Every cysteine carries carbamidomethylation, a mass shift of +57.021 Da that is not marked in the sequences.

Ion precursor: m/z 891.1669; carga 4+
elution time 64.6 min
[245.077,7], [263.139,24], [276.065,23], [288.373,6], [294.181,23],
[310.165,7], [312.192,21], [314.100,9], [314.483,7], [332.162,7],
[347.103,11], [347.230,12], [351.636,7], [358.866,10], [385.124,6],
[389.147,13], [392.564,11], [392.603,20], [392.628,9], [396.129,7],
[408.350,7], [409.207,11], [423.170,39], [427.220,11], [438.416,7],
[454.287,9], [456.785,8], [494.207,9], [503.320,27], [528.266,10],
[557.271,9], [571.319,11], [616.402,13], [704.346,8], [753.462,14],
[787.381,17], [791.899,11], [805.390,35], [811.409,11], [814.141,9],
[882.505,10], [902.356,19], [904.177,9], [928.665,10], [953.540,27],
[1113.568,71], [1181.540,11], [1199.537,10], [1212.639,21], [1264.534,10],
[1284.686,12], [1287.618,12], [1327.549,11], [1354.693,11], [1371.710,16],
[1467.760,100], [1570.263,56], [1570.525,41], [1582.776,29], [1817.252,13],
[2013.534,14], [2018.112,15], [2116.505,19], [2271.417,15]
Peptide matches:
1. YVCAPITPLTDECADLCDPSAVCAEHLGVSLK	90%
Modifications: only the fixed ones | Formula: C151H241N39O52S4 | Calculated monoisotopic mass: 3560.6296 Da | Error: +2.5 ppm | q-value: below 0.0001 | From protein: Hepatopoietin-A (A0A3Q0KP79) | Taxon: Schistosoma mansoni | Precursor neutral mass: 3560.638 Da | Order not shown by the fragments: Y1-V2, P5-I6, P8-C17, P19-A21, G28-V29, S30-K32
Ion assignments:
[245.077,7] internal-DE, [263.139,24] b2, [276.065,23] internal-CD, [288.373,6] ?, [294.181,23] internal-PIT-18,
[310.165,7] ?, [312.192,21] internal-PIT, [314.100,9] ?, [314.483,7] ?, [332.162,7] ?,
[347.103,11] internal-CAD, [347.230,12] y3, [351.636,7] ?, [358.866,10] ?, [385.124,6] ?,
[389.147,13] internal-DLC, [392.564,11] ?, [392.603,20] ?, [392.628,9] ?, [396.129,7] ?,
[408.350,7] ?, [409.207,11] ?, [423.170,39] b3, [427.220,11] internal-PLTD, [438.416,7] ?,
[454.287,9] ?, [456.785,8] ?, [494.207,9] b4, [503.320,27] y5, [528.266,10] y15^3+,
[557.271,9] ?, [571.319,11] ?, [616.402,13] y6, [704.346,8] b6, [753.462,14] y7,
[787.381,17] b7-18, [791.899,11] y15^2+, [805.390,35] b7, [811.409,11] ?, [814.141,9] ?,
[882.505,10] y8, [902.356,19] ?, [904.177,9] ?, [928.665,10] ?, [953.540,27] y9,
[1113.568,71] y10, [1181.540,11] ?, [1199.537,10] ?, [1212.639,21] y11, [1264.534,10] ?,
[1284.686,12] ?, [1287.618,12] ?, [1327.549,11] ?, [1354.693,11] ?, [1371.710,16] ?,
[1467.760,100] y14, [1570.263,56] ?, [1570.525,41] ?, [1582.776,29] y15, [1817.252,13] ?,
[2013.534,14] ?, [2018.112,15] ?, [2116.505,19] ?, [2271.417,15] ?

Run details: This sample is of Schistosoma mansoni origin. Sample conditions: material: esophageal fragment; time: adult, 45 days after mouse infection. Proteolysis was carried out with trypsin.